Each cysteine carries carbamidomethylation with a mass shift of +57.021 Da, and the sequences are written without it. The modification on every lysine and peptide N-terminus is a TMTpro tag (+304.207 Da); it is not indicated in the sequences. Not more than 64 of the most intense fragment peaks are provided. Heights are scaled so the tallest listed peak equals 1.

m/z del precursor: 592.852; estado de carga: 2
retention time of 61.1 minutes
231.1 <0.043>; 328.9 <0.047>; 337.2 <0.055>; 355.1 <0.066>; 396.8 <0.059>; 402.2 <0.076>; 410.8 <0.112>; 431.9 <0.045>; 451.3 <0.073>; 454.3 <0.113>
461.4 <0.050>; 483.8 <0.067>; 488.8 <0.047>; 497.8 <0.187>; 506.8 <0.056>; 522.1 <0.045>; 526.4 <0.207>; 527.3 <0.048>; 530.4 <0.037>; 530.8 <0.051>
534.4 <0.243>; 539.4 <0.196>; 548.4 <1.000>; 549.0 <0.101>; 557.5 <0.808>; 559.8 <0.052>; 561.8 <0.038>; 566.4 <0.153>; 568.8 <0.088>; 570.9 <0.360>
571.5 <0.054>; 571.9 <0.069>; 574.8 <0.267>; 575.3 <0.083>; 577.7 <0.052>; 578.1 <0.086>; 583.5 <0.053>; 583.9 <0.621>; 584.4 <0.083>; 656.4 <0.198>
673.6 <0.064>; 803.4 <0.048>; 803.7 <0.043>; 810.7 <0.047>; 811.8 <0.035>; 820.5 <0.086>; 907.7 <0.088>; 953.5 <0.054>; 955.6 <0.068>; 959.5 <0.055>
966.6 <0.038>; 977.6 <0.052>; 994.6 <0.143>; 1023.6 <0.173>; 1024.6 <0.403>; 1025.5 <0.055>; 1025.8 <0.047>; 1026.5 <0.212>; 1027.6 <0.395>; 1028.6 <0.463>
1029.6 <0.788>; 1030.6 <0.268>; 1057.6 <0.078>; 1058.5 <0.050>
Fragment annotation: {"b4 2+": 410.8, "b1": 461.4, "b6 2+": 497.8, "b7 2+": 548.4, "b2-NH3": 557.5, "precursor-H2O 2+": 583.9, "b3-NH3": 656.4, "b3": 673.6, "b4-NH3": 803.7, "b4": 820.5, "b5": 907.7, "b6-NH3": 977.6, "b6": 994.6}
Assignment: RIVFSSTA (very strong)
Elemental formula: C47[13C]7H90N12[15N]2O15; Intensity explained: 35%; Backbone bonds with an ion: 6 of 7; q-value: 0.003; Species: Streptomyces formicae; Measured neutral mass: 1183.689 Da; Specificity: one end was not made by the enzyme; Order taken from the database: I2-V3

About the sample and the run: Organism of origin: Streptomyces formicae. Sample conditions: material: whole-cell biomass; medium: SFM agar; time: 5 days growth. Cleavage enzyme: trypsin. Fragmentation was carried out by CID, with Orbitrap Eclipse as the instrument. MS2 resolution: low (0.5 m/z tolerance).